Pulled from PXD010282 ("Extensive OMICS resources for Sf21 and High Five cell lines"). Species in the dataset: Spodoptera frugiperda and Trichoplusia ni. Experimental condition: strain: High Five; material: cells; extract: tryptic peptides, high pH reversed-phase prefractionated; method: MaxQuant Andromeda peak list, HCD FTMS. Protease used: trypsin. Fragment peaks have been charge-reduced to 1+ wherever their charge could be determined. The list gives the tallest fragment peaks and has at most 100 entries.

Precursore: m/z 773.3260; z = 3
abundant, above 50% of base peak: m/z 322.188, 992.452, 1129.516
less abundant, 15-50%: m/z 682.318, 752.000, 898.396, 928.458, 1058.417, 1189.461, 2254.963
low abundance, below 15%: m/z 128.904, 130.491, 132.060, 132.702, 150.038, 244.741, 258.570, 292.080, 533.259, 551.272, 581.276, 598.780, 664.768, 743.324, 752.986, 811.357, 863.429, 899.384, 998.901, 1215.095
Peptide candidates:
1. M[Oxidation]YDRPLAEHMC[Carbamidomethyl]SETSGDFR (90%)
PTMs: oxidation on M1 and carbamidomethylation on C11; Formula: C95H144N28O34S3; Theoretical neutral mass: 2316.9562 Da; Error: -0.0 ppm; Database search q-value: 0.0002; Precursor neutral mass: 2316.956 Da; Residues the ladder does not order: M1-E8, S15-D17, F18-R19
What each peak is: MC[Carbamidomethyl] internal = 292.080; y2+ = 322.188; y5+ = 581.276; y6+ = 682.318; precursor-CH4SO+++ = 752.000; y7+ = 811.357; y8+ = 898.396; b8-CH4SO+ = 928.458; b8+ = 992.452; b17++ = 998.901; y9+ = 1058.417; b9+ = 1129.516; y10+ = 1189.461